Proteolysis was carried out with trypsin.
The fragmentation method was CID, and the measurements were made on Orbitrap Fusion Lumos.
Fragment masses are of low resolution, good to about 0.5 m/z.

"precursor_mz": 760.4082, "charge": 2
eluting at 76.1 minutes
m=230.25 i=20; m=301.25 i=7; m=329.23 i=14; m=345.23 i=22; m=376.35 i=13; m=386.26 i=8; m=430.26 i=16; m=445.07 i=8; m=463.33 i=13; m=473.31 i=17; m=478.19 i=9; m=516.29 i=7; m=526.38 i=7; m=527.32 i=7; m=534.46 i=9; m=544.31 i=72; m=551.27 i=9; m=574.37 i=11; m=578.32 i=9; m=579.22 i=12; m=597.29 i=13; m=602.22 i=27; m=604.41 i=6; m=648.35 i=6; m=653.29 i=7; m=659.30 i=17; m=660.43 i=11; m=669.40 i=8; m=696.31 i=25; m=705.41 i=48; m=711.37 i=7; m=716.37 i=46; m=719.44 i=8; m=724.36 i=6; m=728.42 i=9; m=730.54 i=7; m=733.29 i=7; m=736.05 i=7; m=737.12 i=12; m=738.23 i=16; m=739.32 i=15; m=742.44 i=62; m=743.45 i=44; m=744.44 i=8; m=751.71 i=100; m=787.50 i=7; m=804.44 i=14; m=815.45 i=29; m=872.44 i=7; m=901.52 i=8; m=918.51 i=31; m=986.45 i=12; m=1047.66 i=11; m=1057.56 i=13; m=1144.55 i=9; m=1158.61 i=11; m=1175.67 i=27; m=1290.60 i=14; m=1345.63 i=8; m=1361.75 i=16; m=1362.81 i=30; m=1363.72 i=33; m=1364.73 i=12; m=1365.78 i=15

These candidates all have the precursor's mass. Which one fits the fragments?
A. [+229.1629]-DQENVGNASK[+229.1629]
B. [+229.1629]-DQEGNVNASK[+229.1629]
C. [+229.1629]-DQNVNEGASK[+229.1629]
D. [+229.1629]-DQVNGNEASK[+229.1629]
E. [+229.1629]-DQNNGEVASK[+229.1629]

A, which is [+229.1629]-DQENVGNASK[+229.1629].

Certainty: 99%
Assigned peaks: 376.35 is y1, 463.33 is y2, 534.46 is y3, 648.35 is y4, 705.41 is y5, 804.44 is y6, 918.51 is y7, 1047.66 is y8, 1175.67 is y9, 345.23 is b1, 473.31 is b2, 602.22 is b3, 716.37 is b4, 815.45 is b5, 872.44 is b6, 986.45 is b7, 1057.56 is b8, 1144.55 is b9, 516.29 is y3-H2O, 901.52 is y7-NH3, 1158.61 is y9-NH3, 574.37 is a3, 751.71 is precursor-H2O^2+